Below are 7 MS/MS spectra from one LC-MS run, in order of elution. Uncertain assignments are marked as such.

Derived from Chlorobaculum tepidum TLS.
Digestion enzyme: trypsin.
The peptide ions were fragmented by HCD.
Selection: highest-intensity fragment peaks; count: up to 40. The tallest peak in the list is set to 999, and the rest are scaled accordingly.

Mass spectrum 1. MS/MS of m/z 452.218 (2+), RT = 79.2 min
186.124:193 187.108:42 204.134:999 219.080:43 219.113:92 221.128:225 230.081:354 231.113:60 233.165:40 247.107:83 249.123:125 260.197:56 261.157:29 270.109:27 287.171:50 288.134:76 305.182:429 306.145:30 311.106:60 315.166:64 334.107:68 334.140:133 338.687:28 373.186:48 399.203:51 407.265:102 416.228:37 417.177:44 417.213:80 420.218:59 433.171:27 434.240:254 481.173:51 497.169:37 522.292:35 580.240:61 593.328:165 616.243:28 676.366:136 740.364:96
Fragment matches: 260.197 y2 +IK, 407.265 y3 +F, 522.292 y4 +D, 593.328 y5 +A, 740.364 y6 +M[+15.9949], 311.106 b2 +YM[+15.9949], 497.169 b4 +AD, 676.366 y6-CH4SO, 247.107 b2-CH4SO, 433.171 b4-CH4SO, 580.240 b5-CH4SO, 420.218 prec-CH4SO^2+
Sequence: YM[+15.9949]ADFIK
How sure: 90%
Other possibilities: -
Modifications: oxidation on M2; Taxon: Chlorobaculum tepidum

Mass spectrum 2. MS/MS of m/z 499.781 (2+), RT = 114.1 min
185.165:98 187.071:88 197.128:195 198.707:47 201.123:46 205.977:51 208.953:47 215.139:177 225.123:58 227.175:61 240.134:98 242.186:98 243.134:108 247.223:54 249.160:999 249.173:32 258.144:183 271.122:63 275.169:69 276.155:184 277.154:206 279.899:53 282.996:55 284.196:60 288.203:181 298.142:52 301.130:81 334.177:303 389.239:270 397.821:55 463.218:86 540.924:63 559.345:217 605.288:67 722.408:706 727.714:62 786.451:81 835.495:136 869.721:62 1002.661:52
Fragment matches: 276.155 y2 +EK, 389.239 y3 +L, 559.345 y5 +GI, 722.408 y6 +Y, 835.495 y7 +L, 277.154 b2 +YL, 258.144 y2-H2O, 249.160 a2, 215.139 int LE-CO, 225.123 int LE-H2O, 227.175 int IL, 243.134 int LE, 284.196 int GIL, 334.177 int LYG
Sequence: YLYGILEK
How sure: 99%
Other possibilities: -
Modifications: none; Taxon: Chlorobaculum tepidum

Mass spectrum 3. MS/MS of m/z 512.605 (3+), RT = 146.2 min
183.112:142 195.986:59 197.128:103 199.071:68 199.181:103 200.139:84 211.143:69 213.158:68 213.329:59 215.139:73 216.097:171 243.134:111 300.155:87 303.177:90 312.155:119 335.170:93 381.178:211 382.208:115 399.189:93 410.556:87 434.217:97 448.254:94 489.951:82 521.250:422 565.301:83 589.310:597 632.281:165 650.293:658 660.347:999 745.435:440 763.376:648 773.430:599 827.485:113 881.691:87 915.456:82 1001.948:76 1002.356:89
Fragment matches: 303.177 y2 +QR, 434.217 y3 +M, 521.250 y4 +S, 650.293 y5 +E, 763.376 y6 +I, 589.310 b5, 660.347 b6 +A, 773.430 b7 +I, 632.281 y5-H2O, 745.435 a7, 215.139 int IE-CO, 243.134 int IE, 300.155 int DAI
Sequence: RLFGDAIIESMQR
How sure: 99%
Other possibilities: -
Modifications: none; Taxon: Chlorobaculum tepidum

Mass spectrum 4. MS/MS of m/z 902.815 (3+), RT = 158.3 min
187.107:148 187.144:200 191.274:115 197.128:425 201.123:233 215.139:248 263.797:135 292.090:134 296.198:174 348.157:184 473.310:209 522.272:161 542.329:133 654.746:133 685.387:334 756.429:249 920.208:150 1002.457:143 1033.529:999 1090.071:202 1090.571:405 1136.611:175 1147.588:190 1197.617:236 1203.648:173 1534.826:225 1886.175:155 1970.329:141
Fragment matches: 1033.529 y18^2+, 1090.071 y19^2+ +L, 1147.588 y20^2+ +D, 215.139 b2 +IT, 756.429 y6-NH3, 197.128 b2-H2O, 296.198 b3-H2O, 187.144 a2, 201.123 int TV, 348.157 int PYS, 1090.571 y19^2+ 13C
Sequence: ITVVDLPGTYSLTPYSPEEIVTRR
How sure: 60%
Other possibilities: another sequence or form (40%)

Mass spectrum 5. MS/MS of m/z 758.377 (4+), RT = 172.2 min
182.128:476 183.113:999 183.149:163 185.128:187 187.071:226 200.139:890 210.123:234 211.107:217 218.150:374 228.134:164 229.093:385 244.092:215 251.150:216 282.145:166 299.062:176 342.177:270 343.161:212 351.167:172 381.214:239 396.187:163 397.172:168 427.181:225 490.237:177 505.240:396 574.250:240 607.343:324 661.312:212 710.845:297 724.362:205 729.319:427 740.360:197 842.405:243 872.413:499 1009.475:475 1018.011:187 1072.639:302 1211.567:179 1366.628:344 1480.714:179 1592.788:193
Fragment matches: 218.150 y2 +AK, 381.214 y3 +Y, 872.413 y7, 1009.475 y8 +H, 505.240 y8^2+, 1366.628 y11 +DEL, 740.360 y12^2+ +I, 1592.788 y13 +L, 724.362 y18^3+, 228.134 b2 +QV, 210.123 b2-H2O, 211.107 b2-NH3, 282.145 b3-NH3, 396.187 b4-H2O, 397.172 b4-NH3, 729.319 b7-H2O, 842.405 b8-H2O, 490.237 b9-H2O^2+, 661.312 b12-H2O^2+, 710.845 b13-H2O^2+, 200.139 a2, 187.071 int AD, 244.092 int NE, 251.150 int LH, 343.161 int VNE
Sequence: QVADAFDLHVNEVLIDELHNETFYAK
How sure: 90%
Other possibilities: -
Modifications: none; Taxon: Chlorobaculum tepidum

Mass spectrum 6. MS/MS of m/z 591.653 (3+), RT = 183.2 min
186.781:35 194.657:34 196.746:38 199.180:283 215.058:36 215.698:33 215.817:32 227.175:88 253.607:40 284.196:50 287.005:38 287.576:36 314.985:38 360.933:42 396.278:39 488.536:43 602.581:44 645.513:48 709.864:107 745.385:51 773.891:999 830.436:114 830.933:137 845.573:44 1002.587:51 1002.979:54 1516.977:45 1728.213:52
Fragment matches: 745.385 y14^2+, 773.891 y15^2+ +G, 830.436 y16^2+ +I, 227.175 b2 +II, 284.196 b3 +G, 199.180 a2, 830.933 y16^2+ 13C
Sequence: IIGPSIEAEVAEKMASK
How sure: 60%
Other possibilities: another sequence or form (40%)

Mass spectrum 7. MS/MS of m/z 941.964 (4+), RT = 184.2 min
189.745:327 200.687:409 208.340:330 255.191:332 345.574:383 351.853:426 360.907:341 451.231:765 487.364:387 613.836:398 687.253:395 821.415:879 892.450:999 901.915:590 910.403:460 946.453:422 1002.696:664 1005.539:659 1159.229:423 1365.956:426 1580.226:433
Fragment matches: 451.231 y3 +FER, 821.415 y6 +QEI, 892.450 y7 +A, 1005.539 y8 +L, 910.403 b9
Sequence: LSEAPSHGMPALLYDAQSIGSKDYLDLAQEIFER
How sure: 60%
Other possibilities: another sequence or form (40%)